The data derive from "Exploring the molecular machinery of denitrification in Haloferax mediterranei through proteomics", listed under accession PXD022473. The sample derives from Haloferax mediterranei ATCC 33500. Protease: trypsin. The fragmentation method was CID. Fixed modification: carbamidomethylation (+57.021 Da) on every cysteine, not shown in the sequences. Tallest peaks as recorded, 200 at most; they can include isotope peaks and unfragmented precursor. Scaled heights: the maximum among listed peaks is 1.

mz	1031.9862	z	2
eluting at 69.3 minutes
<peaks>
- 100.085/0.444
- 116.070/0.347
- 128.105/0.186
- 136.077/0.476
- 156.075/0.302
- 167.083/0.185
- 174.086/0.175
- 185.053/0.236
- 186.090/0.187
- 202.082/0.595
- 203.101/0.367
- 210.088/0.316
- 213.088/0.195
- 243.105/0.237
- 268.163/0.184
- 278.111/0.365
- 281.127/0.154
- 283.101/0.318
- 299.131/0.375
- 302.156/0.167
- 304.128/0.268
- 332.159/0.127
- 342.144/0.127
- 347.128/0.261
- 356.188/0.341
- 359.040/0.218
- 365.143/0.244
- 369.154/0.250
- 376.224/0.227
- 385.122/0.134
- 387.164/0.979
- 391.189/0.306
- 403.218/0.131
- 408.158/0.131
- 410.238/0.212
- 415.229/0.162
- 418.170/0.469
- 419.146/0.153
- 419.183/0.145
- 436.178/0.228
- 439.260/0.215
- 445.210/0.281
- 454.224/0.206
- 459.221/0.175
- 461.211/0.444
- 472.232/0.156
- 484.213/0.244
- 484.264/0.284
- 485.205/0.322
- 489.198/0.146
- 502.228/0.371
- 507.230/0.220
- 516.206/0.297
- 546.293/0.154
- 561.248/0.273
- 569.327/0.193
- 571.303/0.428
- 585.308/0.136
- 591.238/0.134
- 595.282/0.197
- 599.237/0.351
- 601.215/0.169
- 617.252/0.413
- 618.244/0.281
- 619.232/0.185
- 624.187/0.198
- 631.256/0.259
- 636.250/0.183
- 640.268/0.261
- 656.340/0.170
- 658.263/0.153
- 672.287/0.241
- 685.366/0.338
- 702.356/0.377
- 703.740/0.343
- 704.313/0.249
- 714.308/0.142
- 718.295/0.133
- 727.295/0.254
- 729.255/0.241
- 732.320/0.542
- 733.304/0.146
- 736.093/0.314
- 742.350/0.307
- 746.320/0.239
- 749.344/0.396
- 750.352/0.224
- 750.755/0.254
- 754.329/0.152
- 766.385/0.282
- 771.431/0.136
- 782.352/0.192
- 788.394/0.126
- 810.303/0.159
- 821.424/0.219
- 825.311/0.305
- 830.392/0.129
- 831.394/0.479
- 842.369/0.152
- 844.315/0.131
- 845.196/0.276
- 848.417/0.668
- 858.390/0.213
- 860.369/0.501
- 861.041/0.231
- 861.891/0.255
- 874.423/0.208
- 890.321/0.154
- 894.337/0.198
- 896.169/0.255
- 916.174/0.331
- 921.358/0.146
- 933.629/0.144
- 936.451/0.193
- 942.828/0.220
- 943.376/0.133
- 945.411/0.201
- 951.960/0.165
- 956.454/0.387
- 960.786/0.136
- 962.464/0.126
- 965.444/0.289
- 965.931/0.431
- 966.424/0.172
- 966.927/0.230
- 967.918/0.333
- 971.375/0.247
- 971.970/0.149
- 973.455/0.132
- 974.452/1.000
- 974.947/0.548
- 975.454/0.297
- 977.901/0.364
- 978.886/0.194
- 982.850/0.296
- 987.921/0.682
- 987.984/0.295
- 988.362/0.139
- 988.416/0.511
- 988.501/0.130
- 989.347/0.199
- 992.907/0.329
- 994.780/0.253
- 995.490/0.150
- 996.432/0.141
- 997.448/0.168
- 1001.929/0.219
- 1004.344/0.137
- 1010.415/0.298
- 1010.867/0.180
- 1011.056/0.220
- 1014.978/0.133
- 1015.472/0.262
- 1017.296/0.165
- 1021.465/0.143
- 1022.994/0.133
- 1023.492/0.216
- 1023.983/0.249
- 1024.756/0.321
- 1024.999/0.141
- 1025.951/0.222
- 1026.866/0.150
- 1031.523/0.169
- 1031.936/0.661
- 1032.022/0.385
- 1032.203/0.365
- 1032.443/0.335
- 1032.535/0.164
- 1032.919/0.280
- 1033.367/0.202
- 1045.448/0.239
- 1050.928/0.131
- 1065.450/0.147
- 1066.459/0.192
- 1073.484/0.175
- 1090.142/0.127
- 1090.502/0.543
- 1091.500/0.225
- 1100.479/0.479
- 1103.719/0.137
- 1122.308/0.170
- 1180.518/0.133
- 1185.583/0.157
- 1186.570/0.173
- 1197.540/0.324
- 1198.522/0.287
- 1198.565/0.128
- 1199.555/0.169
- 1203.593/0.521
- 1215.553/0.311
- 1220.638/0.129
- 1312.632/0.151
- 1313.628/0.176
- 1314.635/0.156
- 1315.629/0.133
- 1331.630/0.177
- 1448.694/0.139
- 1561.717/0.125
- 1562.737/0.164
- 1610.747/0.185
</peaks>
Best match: YNSAAELVNQIQTEGQNSP
P(correct): 99%
Modifications: none; Molecular formula: C86H135N25O34; Calculated mass: 2061.9603 Da; Error: -1.2 ppm; Bond coverage: 15 of 18; Precursor neutral mass: 2061.958 Da; Termini: one end was not made by the enzyme
Fragment assignments:
y1: 116.070
imm(Y): 136.077
y2: 203.101
b2: 278.111
y3-H2O: 299.131
b3-H2O: 347.128
int. NQI: 356.188
b3: 365.143
b4-H2O: 418.170
b4-NH3: 419.146
b4: 436.178
y4: 445.210
y5-H2O: 484.213
y5-NH3: 485.205
b5-H2O: 489.198
y5: 502.228
b6-H2O: 618.244
b6-NH3: 619.232
y6: 631.256
b6: 636.250
y7-H2O: 714.308
y7: 732.320
b7: 749.344
b7+i: 750.352
b8-H2O: 830.392
b8-NH3: 831.394
y8-H2O: 842.369
b8: 848.417
y8: 860.369
b9-NH3: 945.411
b9: 962.464
y9: 973.455
precursor-H2O²⁺: 1022.994
precursor-H2O²⁺+i: 1023.492
b10-NH3: 1073.484
b10: 1090.502
b10+i: 1091.500
b11-H2O: 1185.583
b11-NH3: 1186.570
y11-H2O: 1197.540
y11-NH3: 1198.522
b11: 1203.593
y11: 1215.553
b12-H2O: 1313.628
b12-H2O+i: 1314.635
b12-H2O+2i: 1315.629
b12: 1331.630
b14: 1561.717
y15-NH3: 1610.747